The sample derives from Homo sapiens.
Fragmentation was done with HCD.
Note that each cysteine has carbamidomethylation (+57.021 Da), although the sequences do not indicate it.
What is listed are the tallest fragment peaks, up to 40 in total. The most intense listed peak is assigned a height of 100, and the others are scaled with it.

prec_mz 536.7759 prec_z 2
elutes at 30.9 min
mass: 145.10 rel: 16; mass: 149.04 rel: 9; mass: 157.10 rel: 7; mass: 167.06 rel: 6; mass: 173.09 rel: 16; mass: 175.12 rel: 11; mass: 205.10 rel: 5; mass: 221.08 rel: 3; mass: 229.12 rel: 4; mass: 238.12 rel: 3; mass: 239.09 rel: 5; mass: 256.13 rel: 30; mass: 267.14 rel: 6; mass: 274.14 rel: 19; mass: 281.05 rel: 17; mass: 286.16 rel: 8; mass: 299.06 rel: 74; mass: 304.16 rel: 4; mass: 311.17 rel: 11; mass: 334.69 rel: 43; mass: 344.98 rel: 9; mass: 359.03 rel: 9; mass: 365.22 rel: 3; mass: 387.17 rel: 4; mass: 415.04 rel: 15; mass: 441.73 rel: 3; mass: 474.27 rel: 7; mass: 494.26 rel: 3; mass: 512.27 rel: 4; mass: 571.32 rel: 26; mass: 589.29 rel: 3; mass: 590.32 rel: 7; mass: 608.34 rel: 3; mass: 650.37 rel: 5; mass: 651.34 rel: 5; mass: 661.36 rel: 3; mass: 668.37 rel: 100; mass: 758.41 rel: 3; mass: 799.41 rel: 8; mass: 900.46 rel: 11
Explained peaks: {"145.10": "a_2", "173.09": "b_2", "175.12": "y_1", "229.12": "int(VE)", "256.13": "b_3-H2O", "274.14": "b_3", "286.16": "y_5(2+)", "304.16": "y_2", "334.69": "y_6(2+)", "365.22": "int(PPAV)", "387.17": "b_4-H2O", "441.73": "y_8-H2O(2+)", "474.27": "y_4", "494.26": "int(PPAVE)", "571.32": "y_5", "650.37": "y_6-H2O", "651.34": "y_6-NH3", "668.37": "y_6", "799.41": "y_7", "900.46": "y_8"}
First choice: TATMPPAVER
Match confidence: high
Formula: C45H77N13O15S
Calculated mass: 1071.5383 Da
Mass error: -1.0 ppm
From protein: Probable ATP-dependent RNA helicase DDX23 (DDX23, Q9BUQ8)
Location: 606-615
Organism: Homo sapiens
Precursor neutral mass: 1071.537 Da